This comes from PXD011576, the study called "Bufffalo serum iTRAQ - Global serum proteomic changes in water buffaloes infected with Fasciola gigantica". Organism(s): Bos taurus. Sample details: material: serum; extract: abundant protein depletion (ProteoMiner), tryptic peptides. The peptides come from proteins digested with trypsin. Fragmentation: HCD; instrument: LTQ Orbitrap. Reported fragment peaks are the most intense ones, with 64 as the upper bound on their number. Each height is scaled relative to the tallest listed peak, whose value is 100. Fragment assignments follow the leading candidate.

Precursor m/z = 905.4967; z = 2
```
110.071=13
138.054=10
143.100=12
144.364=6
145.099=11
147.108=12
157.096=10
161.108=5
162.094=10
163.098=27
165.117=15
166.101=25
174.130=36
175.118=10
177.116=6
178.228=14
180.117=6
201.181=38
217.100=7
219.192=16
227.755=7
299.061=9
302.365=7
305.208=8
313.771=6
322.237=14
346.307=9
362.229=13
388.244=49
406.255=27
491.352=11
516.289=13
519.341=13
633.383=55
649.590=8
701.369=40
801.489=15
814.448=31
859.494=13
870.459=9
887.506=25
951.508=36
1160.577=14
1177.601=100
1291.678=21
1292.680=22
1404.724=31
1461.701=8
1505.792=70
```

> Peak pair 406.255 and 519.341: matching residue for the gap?
The gap amounts to 113.086; the matching residue is leucine or isoleucine (L/I) at residue mass 113.084.

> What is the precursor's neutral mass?
Take the m/z, subtract 1.00728, multiply what remains by 2, and you get 1808.979 Da.

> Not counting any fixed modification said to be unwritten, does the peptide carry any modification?
Yes, the peptide is modified: an iTRAQ 8-plex tag on the N-terminus.

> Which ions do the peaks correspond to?
175.118 is y1; 516.289 is y5; 701.369 is y7; 814.448 is y8; 951.508 is y9; 1177.601 is y11; 1404.724 is y13; 406.255 is b1; 519.341 is b2; 633.383 is b3; 1160.577 is y11-NH3; 491.352 is a2; 157.096 is int. GV; 110.071 is Imm-H

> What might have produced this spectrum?
* (itraq8)-TLNPEHLGQGGVQR (0.99)

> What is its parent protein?
Complement C3 (C3, Q2UVX4), residues 945 to 958.

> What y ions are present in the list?
y1, y5, y7, y8, y9, y11 and y13.